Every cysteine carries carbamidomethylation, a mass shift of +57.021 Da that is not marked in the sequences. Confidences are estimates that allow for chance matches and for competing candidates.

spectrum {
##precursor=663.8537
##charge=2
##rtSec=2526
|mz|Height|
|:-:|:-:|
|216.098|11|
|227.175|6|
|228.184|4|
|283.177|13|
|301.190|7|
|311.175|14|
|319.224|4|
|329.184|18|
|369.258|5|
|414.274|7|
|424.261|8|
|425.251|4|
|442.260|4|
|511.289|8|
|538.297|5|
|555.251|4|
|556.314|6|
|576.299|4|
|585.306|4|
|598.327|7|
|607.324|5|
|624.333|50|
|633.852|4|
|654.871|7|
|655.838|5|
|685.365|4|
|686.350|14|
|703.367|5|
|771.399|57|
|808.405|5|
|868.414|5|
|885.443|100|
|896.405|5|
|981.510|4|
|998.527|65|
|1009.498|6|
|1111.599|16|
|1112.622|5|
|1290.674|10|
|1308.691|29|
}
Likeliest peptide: GGTLLNFGSYGLK
Confidence: fairly high, 90%
Next best: none
Molecular formula: C61H95N15O18
Calculated monoisotopic mass: 1325.6980 Da
Precursor mass error: -3.8 ppm
Share of listed intensity explained: 74%
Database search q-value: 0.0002
Protein: Large ribosomal subunit protein uL16 (rplP, B8H4E1)
Residues: 23-35
Organism: Caulobacter vibrioides
Measured neutral mass: 1325.693 Da
Annotated peaks:
b(3)	216.098
int. LL	227.175
b(4)-H2O	311.175
b(4)	329.184
b(5)-H2O	424.261
b(5)	442.260
b(6)-H2O	538.297
b(6)	556.314
y(11)-NH3^2	598.327
y(6)	624.333
b(7)-H2O	685.365
b(7)-NH3	686.350
b(7)	703.367
y(7)	771.399
y(8)-NH3	868.414
y(8)	885.443
y(9)-NH3	981.510
y(9)	998.527
y(10)	1111.599

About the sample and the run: The origin of the sample is Caulobacter vibrioides NA1000. Sample conditions: strain: NA1000; medium: PYE. enzyme=trypsin. Instrument: timsTOF Pro.